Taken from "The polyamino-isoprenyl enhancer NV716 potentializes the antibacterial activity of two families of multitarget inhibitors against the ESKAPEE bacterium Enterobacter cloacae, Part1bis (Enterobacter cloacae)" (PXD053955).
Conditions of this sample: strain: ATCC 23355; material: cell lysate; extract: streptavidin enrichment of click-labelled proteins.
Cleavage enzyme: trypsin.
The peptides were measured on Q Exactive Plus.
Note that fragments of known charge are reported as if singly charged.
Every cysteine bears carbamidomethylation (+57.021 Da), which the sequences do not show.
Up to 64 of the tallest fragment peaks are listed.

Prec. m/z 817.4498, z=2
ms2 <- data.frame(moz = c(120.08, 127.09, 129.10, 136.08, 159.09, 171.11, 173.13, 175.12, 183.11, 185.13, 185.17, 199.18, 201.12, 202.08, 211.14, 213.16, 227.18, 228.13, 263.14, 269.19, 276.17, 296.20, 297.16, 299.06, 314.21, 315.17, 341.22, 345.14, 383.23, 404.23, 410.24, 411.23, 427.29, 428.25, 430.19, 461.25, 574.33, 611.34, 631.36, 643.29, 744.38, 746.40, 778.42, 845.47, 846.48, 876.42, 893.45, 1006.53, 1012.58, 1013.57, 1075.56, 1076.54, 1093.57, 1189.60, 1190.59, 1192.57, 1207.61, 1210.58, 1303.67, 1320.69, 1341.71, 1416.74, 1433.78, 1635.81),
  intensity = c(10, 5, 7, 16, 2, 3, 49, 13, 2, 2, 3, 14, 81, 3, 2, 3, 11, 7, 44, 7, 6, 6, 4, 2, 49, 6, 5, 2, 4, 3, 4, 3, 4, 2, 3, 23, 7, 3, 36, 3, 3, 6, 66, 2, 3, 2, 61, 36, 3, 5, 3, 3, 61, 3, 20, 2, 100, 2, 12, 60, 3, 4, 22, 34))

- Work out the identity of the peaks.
  175.12: y1, 276.17: y2, 404.23: y3, 461.25: y4, 574.33: y5, 631.36: y6, 778.42: y7, 893.45: y8, 1006.53: y9, 1093.57: y10, 1207.61: y11, 1320.69: y12, 1433.78: y13, 201.12: b2, 314.21: b3, 427.29: b4, 876.42: y8-NH3, 1075.56: y10-H2O, 1076.54: y10-NH3, 1189.60: y11-H2O, 1190.59: y11-NH3, 1303.67: y12-NH3, 183.11: b2-H2O, 296.20: b3-H2O, 611.34: b6-NH3, 1341.71: b13-NH3, 173.13: a2, 171.11: internal-GL, 185.17: internal-VI-CO, 199.18: internal-IL-CO, 202.08: internal-NS, 213.16: internal-VI, 227.18: internal-IL, 228.13: internal-LN, 297.16: internal-LNS-H2O, 315.17: internal-LNS, 341.22: internal-ILN, 428.25: internal-ILNS, 430.19: internal-NSLD, 120.08: imm(F)

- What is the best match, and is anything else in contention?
  TVILNSLDFGLGQTR - 99%